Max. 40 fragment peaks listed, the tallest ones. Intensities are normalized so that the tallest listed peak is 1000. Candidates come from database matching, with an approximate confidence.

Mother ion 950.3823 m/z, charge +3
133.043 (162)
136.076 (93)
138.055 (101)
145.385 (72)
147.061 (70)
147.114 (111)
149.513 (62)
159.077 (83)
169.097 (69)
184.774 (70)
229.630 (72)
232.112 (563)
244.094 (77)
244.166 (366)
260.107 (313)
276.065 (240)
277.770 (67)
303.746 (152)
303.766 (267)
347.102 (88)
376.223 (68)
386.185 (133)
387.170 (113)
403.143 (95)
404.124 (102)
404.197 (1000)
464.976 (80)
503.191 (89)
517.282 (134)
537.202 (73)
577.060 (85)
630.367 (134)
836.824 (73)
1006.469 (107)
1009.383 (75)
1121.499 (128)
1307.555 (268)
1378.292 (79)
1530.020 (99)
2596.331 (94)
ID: C(+57.02)VENEC(+57.02)VC(+57.02)DAGFTGEDC(+57.02)SELIC(+57.02)PK (good, 90%)
Mods: carbamidomethylation on C1, carbamidomethylation on C6, carbamidomethylation on C8, carbamidomethylation on C17 and carbamidomethylation on C22
Formula: C113H177N31O45S5
Theoretical neutral mass: 2848.1118 Da
Intensity explained: 69%
Bond coverage: 10 of 23
Protein match: Tenascin (TNC, A0A3Q2HD92)
Protein's organism: Equus caballus
Matched peaks:
y3: 404.197
a2: 232.112
y2: 244.166
b2: 260.107
y11: 1307.555
internal-C(+57.02)D: 276.065
a1: 133.043
y4: 517.282
y5: 630.367
y3-18: 386.185
y9: 1121.499
y3-17: 387.170
y1: 147.114
y8: 1006.469
internal-NEC(+57.02): 404.124
b4: 503.191
internal-C(+57.02)DA: 347.102
internal-TG: 159.077
internal-EN: 244.094

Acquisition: Sampled organism(s): Equus caballus. Cleaved with trypsin. Mass spectrometer used: Q Exactive HF.